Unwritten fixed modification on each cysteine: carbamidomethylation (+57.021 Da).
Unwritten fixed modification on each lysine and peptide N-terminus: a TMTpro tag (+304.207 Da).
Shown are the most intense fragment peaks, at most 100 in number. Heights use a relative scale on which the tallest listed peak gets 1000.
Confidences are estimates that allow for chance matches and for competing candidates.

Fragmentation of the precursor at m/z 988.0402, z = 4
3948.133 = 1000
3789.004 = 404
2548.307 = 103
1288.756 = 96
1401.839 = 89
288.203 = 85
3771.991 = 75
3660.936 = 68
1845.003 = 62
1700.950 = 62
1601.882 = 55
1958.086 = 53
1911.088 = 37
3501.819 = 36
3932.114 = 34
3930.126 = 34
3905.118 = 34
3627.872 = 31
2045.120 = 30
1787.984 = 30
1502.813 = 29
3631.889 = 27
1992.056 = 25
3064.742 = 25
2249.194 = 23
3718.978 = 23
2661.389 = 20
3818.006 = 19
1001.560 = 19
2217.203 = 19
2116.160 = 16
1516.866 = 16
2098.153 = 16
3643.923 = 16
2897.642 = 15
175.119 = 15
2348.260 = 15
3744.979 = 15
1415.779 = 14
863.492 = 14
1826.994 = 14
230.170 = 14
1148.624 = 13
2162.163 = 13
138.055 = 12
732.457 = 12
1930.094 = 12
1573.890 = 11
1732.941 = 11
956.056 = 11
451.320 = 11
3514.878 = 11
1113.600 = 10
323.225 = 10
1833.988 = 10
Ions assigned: y1 +R 175.119, y2 +L 288.203, y8 1288.756, y9 +I 1401.839, y10 +D 1516.866, y12 +SE 1732.941, y13 +T 1833.988, y15 +SA 1992.056, y17 +GI 2162.163, y18 +S 2249.194, y19 +V 2348.260, b5 863.492, b8 +PST 1148.624, b11 +PGL 1415.779, b12 +S 1502.813, b13 +V 1601.882, b14 +V 1700.950, b15 +S 1787.984, b16 +G 1845.003, b17 +I 1958.086, b18 +S 2045.120, b19 +A 2116.160, b20 +T 2217.203, b23 +SED 2548.307, b24 +I 2661.389, b16-H2O 1826.994, b19-H2O 2098.153, b30-H2O 3643.923, a13 1573.890, a17 1930.094, int(PNKIED) 1001.560
Top hit: EVSSRPSTPGLSVVSGISATSEDIPNKIEDLR
ID confidence: 99%
Lower-ranked matches: nothing close
Formula: C157[13C]14H288N42[15N]4O59
Error: +0.4 ppm
Matched intensity: 34%
Bond coverage: 17 of 31
Source protein: GTPase activating protein and VPS9 domains 1 (Gapvd1, A0A8I5Y674)
Taxon: Rattus norvegicus
Precursor neutral mass: 3948.132 Da

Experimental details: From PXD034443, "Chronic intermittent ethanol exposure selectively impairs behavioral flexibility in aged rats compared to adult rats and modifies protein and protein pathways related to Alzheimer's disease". Source organism: Rattus norvegicus. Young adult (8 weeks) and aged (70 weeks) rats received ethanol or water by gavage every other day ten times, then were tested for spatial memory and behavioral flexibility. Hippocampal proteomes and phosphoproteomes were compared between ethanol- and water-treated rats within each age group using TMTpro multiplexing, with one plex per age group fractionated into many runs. Sample conditions: material: hippocampus; time: aged (70 weeks old at start); tmt mix: ethanol gavage and water gavage rats; fraction: 23. Proteolysis was carried out with trypsin. The instrument was Q Exactive HF.